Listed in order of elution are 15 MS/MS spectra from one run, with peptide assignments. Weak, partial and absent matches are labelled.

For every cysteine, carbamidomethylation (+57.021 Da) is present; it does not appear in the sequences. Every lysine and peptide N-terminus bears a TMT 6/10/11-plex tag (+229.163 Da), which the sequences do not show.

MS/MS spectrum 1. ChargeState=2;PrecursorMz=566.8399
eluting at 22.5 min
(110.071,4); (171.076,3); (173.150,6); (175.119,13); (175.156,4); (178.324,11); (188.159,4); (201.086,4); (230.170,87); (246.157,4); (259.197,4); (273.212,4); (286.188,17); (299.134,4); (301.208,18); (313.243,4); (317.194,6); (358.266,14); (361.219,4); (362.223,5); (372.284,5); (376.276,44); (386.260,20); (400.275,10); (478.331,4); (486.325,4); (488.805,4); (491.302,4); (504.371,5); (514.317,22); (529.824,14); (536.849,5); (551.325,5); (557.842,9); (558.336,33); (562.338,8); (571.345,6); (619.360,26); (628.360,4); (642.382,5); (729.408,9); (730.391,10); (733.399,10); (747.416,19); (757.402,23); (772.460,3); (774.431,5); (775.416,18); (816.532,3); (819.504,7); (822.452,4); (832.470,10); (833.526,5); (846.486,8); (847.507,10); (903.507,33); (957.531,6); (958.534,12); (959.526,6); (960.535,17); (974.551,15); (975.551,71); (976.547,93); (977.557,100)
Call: GVQGGEK
Reliability: probable
Annotated peaks: tag ion = 230.17, y1 = 376.28, y4 = 619.36, b6 = 757.40, b3 = 514.32, b2 = 386.26, y5 = 747.42, a2 = 358.27, y5-NH3 = 730.39, y5-H2O = 729.41, y3 = 562.34, y6 = 846.49, b4 = 571.35, a1 = 259.20, a3 = 486.33, b5 = 628.36

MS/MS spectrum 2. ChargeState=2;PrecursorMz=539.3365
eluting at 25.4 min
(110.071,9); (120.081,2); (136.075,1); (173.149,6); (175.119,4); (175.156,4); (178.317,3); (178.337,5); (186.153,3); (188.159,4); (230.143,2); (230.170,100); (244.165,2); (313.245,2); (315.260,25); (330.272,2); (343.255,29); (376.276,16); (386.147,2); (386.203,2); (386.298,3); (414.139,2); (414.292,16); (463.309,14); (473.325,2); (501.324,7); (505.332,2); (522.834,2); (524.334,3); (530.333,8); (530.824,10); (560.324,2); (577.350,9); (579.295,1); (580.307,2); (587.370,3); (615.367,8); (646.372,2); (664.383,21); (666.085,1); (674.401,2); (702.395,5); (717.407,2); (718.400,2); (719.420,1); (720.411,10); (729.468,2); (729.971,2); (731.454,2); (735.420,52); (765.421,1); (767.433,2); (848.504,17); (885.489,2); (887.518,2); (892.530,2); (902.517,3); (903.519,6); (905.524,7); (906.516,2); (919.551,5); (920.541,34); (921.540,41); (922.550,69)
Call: none found

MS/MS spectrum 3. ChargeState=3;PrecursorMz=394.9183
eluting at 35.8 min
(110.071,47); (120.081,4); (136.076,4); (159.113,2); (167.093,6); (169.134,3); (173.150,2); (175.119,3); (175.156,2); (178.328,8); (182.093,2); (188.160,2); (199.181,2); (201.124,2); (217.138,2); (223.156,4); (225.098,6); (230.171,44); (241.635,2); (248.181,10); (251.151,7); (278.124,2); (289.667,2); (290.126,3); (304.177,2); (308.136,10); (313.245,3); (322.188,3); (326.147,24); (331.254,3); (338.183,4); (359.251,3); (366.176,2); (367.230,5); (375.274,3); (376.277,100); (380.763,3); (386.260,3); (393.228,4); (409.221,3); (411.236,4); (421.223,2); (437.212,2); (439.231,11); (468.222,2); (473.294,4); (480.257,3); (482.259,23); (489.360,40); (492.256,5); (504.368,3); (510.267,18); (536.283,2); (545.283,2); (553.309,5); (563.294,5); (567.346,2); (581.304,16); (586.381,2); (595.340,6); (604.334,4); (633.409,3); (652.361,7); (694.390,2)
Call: unidentified

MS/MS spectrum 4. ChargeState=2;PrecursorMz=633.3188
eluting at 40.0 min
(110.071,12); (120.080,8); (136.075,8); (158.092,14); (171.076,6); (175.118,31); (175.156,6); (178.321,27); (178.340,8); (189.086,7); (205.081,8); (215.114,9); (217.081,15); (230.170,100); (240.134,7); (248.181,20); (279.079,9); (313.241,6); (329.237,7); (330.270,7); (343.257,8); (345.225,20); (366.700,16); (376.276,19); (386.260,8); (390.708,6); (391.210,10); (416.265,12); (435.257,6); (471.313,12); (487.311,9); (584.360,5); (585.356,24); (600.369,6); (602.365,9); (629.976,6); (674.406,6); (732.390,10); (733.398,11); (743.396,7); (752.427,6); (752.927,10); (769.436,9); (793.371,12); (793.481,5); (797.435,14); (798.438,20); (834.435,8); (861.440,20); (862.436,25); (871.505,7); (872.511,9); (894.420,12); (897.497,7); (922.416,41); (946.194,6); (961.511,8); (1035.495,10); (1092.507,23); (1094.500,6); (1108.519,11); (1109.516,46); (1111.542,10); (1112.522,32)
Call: unidentified

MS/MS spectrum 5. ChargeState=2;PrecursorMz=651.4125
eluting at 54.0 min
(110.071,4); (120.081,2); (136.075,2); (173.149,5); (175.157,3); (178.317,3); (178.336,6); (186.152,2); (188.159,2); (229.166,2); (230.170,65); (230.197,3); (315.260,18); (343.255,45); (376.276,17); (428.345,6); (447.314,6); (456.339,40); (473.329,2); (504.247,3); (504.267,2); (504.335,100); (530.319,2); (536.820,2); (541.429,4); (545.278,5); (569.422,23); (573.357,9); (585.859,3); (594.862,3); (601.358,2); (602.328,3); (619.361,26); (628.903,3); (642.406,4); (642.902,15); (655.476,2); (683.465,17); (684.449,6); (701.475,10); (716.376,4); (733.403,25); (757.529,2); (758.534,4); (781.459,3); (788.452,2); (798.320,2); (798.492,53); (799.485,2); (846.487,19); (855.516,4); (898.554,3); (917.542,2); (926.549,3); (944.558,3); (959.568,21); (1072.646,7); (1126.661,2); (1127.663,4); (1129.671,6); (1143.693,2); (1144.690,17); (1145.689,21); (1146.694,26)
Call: no confident match

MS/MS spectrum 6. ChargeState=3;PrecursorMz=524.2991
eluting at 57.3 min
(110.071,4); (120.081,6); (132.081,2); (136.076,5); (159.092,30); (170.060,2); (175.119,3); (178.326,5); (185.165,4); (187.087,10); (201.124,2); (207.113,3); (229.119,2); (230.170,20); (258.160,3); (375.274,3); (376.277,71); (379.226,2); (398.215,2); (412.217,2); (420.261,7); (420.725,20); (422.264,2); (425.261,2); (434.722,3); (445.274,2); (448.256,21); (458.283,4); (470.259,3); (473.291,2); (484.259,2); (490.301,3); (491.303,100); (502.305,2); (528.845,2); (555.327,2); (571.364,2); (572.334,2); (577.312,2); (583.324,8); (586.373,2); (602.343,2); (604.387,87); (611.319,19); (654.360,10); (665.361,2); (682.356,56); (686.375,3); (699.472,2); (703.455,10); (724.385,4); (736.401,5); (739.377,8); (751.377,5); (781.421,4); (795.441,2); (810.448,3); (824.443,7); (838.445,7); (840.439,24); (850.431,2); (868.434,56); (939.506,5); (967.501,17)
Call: TTCYLVIDK
Reliability: uncertain
Annotated peaks: y2 = 491.30, y3 = 604.39, y1 = 376.28, b5 = 868.43, tag ion = 230.17, b6 = 967.50, y4 = 703.46, imm(Y) = 136.08, y6++ = 490.30, internal ID-CO = 201.12, internal ID = 229.12, y2-H2O = 473.29, y3-H2O = 586.37, b5-H2O = 850.43

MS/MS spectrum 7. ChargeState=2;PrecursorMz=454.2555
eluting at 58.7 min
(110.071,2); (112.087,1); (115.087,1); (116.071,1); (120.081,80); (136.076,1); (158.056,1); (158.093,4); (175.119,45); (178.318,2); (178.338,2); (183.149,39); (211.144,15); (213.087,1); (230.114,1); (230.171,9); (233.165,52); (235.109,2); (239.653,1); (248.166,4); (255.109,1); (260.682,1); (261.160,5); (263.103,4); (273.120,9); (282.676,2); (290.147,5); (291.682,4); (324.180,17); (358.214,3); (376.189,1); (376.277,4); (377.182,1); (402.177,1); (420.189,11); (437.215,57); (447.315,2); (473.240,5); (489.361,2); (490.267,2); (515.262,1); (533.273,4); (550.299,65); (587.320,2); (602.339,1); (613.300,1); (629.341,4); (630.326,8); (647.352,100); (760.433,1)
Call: none found

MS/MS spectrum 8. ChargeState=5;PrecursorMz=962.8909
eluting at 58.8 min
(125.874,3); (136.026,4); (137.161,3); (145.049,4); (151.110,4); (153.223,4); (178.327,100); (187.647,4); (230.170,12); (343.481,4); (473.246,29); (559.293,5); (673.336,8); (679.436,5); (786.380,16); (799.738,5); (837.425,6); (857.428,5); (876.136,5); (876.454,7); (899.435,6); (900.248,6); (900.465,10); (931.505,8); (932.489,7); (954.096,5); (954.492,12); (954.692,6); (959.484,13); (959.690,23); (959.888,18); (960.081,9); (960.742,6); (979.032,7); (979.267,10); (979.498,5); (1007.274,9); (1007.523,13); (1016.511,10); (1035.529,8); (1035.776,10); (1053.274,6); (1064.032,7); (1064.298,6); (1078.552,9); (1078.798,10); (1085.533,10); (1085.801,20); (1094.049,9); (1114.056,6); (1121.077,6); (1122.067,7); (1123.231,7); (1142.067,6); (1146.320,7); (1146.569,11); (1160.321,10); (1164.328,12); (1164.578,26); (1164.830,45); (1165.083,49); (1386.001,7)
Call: EAENPEGEEKEAATLEVERPLPMEVEKNSTPSEPGSGR
Reliability: uncertain
Annotated peaks: y5 = 473.25, prec-NH3^5 isotope = 959.69, prec-NH3^5 2nd isotope = 959.89, y8 = 786.38, prec-NH3^5 = 959.48, tag ion = 230.17, prec-NH3^5 3rd isotope = 960.08, b4 = 673.34, y18-NH3++ = 1064.03, y19++ = 1121.08, b6 = 899.44, y14++ = 837.43, b3 = 559.29, y20+++ = 799.74, b19+++ = 857.43

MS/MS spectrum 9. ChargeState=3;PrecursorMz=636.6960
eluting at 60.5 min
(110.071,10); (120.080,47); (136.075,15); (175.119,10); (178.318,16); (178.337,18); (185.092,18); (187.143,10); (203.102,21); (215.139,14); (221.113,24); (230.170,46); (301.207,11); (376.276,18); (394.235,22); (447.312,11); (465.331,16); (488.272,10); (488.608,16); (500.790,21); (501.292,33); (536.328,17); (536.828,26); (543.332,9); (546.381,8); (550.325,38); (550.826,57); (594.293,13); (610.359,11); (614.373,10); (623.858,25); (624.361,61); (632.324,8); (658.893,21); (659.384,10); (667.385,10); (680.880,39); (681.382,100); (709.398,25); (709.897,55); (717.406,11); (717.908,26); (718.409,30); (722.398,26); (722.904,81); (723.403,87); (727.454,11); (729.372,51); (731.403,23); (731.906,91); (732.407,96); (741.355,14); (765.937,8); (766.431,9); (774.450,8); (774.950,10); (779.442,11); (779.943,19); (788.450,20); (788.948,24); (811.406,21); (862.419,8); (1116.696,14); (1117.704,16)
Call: unidentified

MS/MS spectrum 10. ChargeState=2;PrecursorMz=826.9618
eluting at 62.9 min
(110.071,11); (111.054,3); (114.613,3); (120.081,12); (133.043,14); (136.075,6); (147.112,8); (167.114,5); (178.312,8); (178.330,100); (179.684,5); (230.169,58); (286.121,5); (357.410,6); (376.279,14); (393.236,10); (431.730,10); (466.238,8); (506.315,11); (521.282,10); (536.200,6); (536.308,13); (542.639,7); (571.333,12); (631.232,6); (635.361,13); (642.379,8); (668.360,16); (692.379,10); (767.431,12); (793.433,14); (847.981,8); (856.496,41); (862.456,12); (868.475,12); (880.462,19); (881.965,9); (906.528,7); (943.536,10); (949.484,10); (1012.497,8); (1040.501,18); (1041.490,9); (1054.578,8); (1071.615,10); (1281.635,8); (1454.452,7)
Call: none found

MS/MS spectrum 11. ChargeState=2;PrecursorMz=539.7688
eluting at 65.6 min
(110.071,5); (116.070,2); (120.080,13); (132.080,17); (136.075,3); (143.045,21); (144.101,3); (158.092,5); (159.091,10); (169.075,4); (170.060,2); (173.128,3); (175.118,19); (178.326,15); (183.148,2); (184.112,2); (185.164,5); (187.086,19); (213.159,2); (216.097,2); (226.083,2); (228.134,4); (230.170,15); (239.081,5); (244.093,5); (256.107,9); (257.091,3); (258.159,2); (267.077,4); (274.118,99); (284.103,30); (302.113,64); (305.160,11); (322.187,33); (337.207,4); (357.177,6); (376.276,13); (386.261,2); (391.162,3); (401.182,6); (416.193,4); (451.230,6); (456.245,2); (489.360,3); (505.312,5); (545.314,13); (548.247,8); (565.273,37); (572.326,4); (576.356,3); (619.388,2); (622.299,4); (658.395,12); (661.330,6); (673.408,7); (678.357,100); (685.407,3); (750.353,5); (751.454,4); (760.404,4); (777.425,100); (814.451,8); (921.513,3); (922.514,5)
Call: no confident match

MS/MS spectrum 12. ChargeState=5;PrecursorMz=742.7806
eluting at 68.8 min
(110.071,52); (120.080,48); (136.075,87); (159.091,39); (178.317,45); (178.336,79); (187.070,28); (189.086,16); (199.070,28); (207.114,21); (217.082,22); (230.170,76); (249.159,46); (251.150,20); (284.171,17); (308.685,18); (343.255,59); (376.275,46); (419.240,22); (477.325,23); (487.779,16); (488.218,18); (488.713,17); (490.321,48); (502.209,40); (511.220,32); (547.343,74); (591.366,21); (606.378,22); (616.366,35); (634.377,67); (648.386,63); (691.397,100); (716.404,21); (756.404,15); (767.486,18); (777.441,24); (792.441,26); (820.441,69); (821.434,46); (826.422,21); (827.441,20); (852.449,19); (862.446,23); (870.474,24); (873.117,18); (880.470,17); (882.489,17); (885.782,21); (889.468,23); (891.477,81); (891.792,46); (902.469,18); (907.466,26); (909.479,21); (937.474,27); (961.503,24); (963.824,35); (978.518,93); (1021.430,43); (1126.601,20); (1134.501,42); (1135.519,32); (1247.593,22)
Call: unidentified

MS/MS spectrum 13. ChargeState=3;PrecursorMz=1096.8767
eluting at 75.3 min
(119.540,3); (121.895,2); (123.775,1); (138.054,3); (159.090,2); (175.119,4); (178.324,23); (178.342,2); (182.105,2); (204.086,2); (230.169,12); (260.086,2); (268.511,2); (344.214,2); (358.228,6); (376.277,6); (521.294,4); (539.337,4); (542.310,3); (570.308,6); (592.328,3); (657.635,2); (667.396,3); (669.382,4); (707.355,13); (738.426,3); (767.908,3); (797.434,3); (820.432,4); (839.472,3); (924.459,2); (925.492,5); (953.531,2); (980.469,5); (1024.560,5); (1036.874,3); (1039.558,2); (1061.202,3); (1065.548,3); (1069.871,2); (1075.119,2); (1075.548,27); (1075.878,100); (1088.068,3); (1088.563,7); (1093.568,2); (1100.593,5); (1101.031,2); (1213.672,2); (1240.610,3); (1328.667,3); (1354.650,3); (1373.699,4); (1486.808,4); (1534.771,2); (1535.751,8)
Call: GGPEVQQVPAGERPLWFICSGM(ox)GTQWR
Reliability: probable
Annotated peaks: prec-CH4SO+++ isotope = 1075.88, prec-CH4SO+++ = 1075.55, tag ion = 230.17, b4 = 570.31, b8 = 1024.56, b7 = 925.49, b5 = 669.38, y1 = 175.12, b13++ = 767.91, b6 = 797.43, a4 = 542.31, b17++ = 1039.56, b2 = 344.21, imm(W) = 159.09

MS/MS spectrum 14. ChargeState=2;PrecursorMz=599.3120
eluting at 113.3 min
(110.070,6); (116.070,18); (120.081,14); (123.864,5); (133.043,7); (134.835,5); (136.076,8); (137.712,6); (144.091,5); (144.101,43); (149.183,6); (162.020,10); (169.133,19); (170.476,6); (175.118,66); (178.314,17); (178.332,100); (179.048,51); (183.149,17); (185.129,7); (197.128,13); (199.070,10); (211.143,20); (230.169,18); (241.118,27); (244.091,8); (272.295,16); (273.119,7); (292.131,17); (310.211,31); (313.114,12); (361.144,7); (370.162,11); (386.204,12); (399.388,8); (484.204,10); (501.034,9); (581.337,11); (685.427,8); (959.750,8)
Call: none found

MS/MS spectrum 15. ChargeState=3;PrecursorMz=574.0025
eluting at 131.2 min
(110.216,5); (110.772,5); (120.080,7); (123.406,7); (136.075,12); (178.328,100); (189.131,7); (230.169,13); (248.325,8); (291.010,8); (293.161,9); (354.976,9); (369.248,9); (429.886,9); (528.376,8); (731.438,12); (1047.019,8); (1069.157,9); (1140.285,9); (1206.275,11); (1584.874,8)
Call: no confident match

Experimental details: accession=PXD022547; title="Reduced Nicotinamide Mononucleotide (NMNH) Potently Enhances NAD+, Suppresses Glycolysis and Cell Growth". In terms of species, the sample is from Homo sapiens. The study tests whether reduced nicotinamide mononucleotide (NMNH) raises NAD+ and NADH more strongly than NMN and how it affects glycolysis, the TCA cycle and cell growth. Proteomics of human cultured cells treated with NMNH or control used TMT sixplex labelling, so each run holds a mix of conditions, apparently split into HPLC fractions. Recorded for this sample: material: cultured cells. Digestion was done with trypsin. Mass spectrometer Orbitrap Fusion Lumos, fragmentation HCD.